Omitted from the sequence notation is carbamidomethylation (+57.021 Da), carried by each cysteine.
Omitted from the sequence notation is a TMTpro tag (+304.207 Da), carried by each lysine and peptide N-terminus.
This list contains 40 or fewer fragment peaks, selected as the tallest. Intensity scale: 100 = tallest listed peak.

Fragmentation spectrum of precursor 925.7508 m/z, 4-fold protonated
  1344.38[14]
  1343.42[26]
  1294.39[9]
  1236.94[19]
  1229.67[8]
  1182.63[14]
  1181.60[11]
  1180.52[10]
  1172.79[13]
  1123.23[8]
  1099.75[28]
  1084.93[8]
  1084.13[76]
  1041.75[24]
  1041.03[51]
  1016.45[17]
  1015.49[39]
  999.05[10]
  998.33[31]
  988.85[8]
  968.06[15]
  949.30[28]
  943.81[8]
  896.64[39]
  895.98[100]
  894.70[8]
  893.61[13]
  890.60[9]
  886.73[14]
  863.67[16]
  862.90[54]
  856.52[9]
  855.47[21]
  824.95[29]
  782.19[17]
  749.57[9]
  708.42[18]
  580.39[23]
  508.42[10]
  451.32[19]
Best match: CKPVNTFVHEPLVDVQNVCFQEK - strong
Modified residues: only the fixed ones | Molecular formula: C147[13C]21H266N36[15N]6O46S2 | Calculated mass: 3698.9734 Da | Error: +0.2 ppm | Bond coverage: 8 of 22 | Neutral mass: 3698.974 Da
Annotation: b18+++ = 895.98; b22+++ = 1084.13; b17+++ = 862.90; b21+++ = 1041.03; y5 = 1015.49; b20+++ = 998.33; b16+++ = 824.95; b19+++ = 949.30; b18++ = 1343.42; y2 = 580.39; y4 = 855.47; y1 = 451.32; b16++ = 1236.94; y3 = 708.42; b15+++ = 782.19; y5 iso1 = 1016.45; b15++ = 1172.79; y5++ = 508.42; y4 iso1 = 856.52; y16++ or b14++ = 1123.23

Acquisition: The biological material was derived from Homo sapiens. The sample: material: retina (macular punch inferior to fovea); mixed in multiplex: post-mortem interval 12 h and 18 h, 7 donors; fraction: high pH fraction 31% acetonitrile. Enzymatic digestion was performed using trypsin. The peptide ions were fragmented by CID; the mass spectrometer was Orbitrap Eclipse. Expect fragment mass errors of up to 0.5 m/z.